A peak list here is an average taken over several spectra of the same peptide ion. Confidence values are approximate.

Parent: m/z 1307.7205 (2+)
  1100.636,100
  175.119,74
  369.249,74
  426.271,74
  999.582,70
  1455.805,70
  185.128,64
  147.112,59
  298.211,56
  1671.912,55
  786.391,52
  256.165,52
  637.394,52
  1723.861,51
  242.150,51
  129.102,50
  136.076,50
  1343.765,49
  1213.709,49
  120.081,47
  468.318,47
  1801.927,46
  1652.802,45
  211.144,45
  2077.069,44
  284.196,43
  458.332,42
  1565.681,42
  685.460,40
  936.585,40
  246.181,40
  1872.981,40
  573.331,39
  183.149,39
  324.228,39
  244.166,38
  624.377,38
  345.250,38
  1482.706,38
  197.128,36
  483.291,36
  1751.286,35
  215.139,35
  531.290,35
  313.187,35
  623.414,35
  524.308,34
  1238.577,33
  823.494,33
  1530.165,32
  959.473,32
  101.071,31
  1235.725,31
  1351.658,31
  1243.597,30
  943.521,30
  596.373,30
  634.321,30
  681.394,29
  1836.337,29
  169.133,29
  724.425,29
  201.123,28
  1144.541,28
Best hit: IAIAVAGFAESELEITAQDNLLVVK (99%)
Modifications: none
Molecular formula: C118H196N28O38
Intensity explained: 38%
Cleavages seen: 14 of 24
Source protein: Small heat shock protein IbpA (ibpA, P0C054)
Position in protein: 49-73
Species: Escherichia coli
Ion assignments: 101.07: imm(Q), 120.08: imm(F), 129.10: y1-18, 147.11: y1, 185.13: b2, 242.15: internal-AVA, 246.18: y2, 256.17: internal-AIA, 284.20: internal-IAV, 298.21: b3, 345.25: y3, 369.25: b4, 458.33: y4, 468.32: b5, 596.37: b7, 685.46: y6, 943.52: b10, 999.58: y9, 1100.64: y10, 1213.71: y11, 1671.91: y15

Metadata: The sample comes from Escherichia coli. The method of fragmentation was HCD.